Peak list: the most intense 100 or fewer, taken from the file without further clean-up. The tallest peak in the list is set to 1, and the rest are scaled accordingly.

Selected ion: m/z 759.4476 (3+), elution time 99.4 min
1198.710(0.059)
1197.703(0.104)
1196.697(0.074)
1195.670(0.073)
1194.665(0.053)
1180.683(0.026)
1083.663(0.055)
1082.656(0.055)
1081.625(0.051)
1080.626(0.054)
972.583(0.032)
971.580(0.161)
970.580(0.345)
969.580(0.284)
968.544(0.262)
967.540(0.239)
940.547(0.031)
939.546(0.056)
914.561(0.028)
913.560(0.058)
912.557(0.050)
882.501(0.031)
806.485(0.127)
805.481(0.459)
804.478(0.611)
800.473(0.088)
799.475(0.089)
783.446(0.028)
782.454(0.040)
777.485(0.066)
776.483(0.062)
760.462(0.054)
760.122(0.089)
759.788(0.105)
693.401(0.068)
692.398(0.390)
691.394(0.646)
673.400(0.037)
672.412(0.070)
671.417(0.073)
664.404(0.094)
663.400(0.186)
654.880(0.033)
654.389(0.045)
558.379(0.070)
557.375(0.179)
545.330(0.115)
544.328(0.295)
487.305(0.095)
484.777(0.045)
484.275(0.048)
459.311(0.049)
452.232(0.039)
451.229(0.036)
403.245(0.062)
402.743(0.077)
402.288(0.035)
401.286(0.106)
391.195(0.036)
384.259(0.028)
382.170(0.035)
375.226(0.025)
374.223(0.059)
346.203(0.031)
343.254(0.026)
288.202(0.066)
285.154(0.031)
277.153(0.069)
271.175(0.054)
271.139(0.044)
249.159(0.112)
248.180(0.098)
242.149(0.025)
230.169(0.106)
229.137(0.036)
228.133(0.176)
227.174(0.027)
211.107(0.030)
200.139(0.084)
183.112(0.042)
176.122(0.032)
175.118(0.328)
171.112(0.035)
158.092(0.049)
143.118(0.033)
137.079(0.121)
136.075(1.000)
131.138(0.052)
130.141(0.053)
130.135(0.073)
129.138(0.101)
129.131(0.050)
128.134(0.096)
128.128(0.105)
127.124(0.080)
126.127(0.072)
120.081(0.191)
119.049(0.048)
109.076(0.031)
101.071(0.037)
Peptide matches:
#1 (+229.16)-GSIGFLYLNIGLQNGVLLR	secure
Mods: a TMT 6/10/11-plex tag on the N-terminus
Monoisotopic mass: 2275.3255 Da
Error: -2.0 ppm
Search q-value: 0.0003
Organism: Mus musculus
Neutral mass: 2275.321 Da
Order not fixed by the main ion series: G1-S2, G15-V16
Identified fragments:
Imm-Q	101.071
Imm-F	120.081
reporter ion	126.127
reporter ion	127.124
reporter ion	128.128
reporter ion	128.134
reporter ion	129.131
reporter ion	129.138
reporter ion	130.135
reporter ion	130.141
reporter ion	131.138
Imm-Y	136.075
Imm-Y iso1	137.079
internal IG-CO	143.118
y_1-NH3	158.092
internal IG	171.112
y_1	175.118
y_1 iso1	176.122
internal LN-CO	200.139
internal LL	227.174
internal LN	228.133
internal LN iso1	229.137
intact tag	230.169
internal LQ	242.149
internal LY-CO	249.159
internal NGV	271.139
y_2-NH3	271.175
internal LY	277.153
internal NIG	285.154
y_2	288.202
b_2	374.223
b_2 iso1	375.226
y_3-NH3	384.259
internal YLN	391.195
y_3	401.286
y_3 iso1	402.288
a_3	459.311
b_3	487.305
b_4	544.328
b_4 iso1	545.330
y_5	557.375
y_5 iso1	558.379
y_6-NH3	654.389
a_5	663.400
a_5 iso1	664.404
y_6	671.417
b_5	691.394
b_5 iso1	692.398
b_5 iso2	693.401
a_6	776.483
y_7-NH3	782.454
y_7	799.475
y_7 iso1	800.473
b_6	804.478
b_6 iso1	805.481
b_6 iso2	806.485
y_8	912.557
a_7	939.546
a_7 iso1	940.547
b_7	967.540
b_7 iso1	968.544
y_9	969.580
y_9 iso1	970.580
y_9 iso2	971.580
y_9 iso3	972.583
b_8	1080.626
b_8 iso1	1081.625
y_10	1082.656
y_10 iso1	1083.663
b_9	1194.665
b_9 iso1	1195.670
y_11	1196.697
y_11 iso1	1197.703
y_11 iso2	1198.710

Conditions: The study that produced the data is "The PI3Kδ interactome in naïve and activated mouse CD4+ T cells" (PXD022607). The biological source of the sample is Mus musculus. Experimental condition: material: CD4+ T cell blasts; extract: streptavidin affinity purification; mixed: p110δ-AviTag vs control pull-down, unstimulated vs TCR-stimulated. Cleavage enzyme: trypsin. These are HCD spectra acquired on Q Exactive Plus.